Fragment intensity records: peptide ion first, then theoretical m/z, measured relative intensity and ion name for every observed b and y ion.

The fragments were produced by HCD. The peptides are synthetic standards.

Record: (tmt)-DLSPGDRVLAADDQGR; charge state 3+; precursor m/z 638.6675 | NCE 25
360.199 54 y3
475.226 23 y4
485.761 8 b7++
550.794 23 y10++
720.388 46 b12++
777.902 100 b13++
785.403 8 y15++
814.414 15 b6

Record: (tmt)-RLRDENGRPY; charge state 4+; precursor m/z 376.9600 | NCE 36
193.639 10 b1++
219.157 14 b3+++
257.499 100 b4+++
279.134 73 y2
300.514 21 b5+++
328.232 8 b3++
338.528 14 b6+++
357.535 10 b7+++
385.745 22 b4++
450.267 8 b5++
492.257 52 y4
499.355 8 b2
507.288 12 b6++
535.799 25 b7++
560.281 10 y9++
606.299 26 y5
735.342 18 y6

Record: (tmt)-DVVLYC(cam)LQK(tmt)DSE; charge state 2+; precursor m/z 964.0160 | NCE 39
345.197 100 b1
444.266 68 b2
543.334 60 b3
656.418 34 b4
707.377 12 y4
789.460 1 b9++
819.481 12 b5
835.436 6 y5
846.973 4 b10++
948.520 5 y6
979.512 8 b6
1092.596 2 b7
1108.551 6 y7
1220.655 1 b8
1271.614 5 y8
1384.698 4 y9
1483.766 1 y10

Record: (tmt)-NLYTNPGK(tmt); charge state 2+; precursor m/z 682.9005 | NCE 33
344.213 52 b1
376.276 21 y1
433.297 8 y2
457.297 50 b2
530.350 100 y3
620.361 47 b3
644.393 35 y4
721.408 26 b4
745.441 42 y5
835.451 53 b5
908.504 35 y6
932.504 2 b6
989.525 5 b7
1021.588 16 y7

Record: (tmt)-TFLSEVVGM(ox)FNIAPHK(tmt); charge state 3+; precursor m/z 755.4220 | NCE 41
257.171 39 y2++
305.697 19 y3++
331.218 11 b1
341.216 3 y4++
376.276 79 y1
478.286 17 b2
513.335 52 y2
591.370 24 b3
610.387 94 y3
678.402 18 b4
681.424 22 y4
794.509 5 y5
807.445 100 b5
906.513 68 b6
908.552 9 y6
1005.582 25 b7
1055.620 2 y7
1062.603 26 b8
1209.639 4 b9